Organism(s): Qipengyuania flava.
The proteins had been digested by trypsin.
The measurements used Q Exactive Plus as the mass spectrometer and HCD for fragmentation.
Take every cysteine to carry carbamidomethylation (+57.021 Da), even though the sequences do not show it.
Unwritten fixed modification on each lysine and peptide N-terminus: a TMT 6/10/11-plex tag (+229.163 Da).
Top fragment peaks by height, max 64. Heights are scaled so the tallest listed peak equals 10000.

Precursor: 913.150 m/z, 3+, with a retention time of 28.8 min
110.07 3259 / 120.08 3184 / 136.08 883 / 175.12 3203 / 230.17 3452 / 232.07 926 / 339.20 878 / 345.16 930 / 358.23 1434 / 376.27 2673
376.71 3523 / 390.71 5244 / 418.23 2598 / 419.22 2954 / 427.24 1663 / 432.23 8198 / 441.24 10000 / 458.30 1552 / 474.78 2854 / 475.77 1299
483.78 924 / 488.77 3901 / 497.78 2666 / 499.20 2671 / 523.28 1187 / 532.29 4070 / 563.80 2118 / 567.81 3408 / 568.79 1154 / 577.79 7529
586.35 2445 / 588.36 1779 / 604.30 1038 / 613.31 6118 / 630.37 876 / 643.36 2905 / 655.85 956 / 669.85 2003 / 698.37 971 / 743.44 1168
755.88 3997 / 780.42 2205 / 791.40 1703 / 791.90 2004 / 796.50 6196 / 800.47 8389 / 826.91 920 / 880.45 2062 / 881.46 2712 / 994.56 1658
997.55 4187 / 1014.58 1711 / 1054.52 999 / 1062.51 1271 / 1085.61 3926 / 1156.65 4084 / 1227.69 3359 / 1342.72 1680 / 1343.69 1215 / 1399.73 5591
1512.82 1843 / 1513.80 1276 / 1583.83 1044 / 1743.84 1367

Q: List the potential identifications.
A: QVEGHTICALGDAAAW(+31.99)PIQGLIR (confidence 90%)

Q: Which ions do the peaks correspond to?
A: 110.07: immonium H | 175.12: y1 | 230.17: tag ion | 232.07: CA internal | 339.20: PIQ internal | 345.16: ICA internal | 358.23: b1 | 390.71: b5²⁺ | 432.23: b6-H2O²⁺ | 441.24: b6²⁺ | 458.30: y4 | 488.77: b7-H2O²⁺ | 497.78: b7²⁺ | 568.79: b8-H2O²⁺ | 577.79: b8²⁺ | 604.30: b9-H2O²⁺ | 613.31: b9²⁺ | 643.36: b4 | 669.85: b10²⁺ | 698.37: b11²⁺ | 755.88: b12²⁺ | 780.42: b5 | 791.40: b13²⁺ | 791.90: b13²⁺+i | 796.50: y7 | 826.91: b14²⁺ | 881.46: b6 | 994.56: b7 | 997.55: y8-NH3 | 1014.58: y8 | 1085.61: y9 | 1156.65: y10 | 1227.69: y11 | 1342.72: y12 | 1399.73: y13 | 1512.82: y14 | 1583.83: y15

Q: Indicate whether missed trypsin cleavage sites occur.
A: Zero.

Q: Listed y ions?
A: y1, y4, y7, y8, y9, y10, y11, y12, y13, y14 and y15.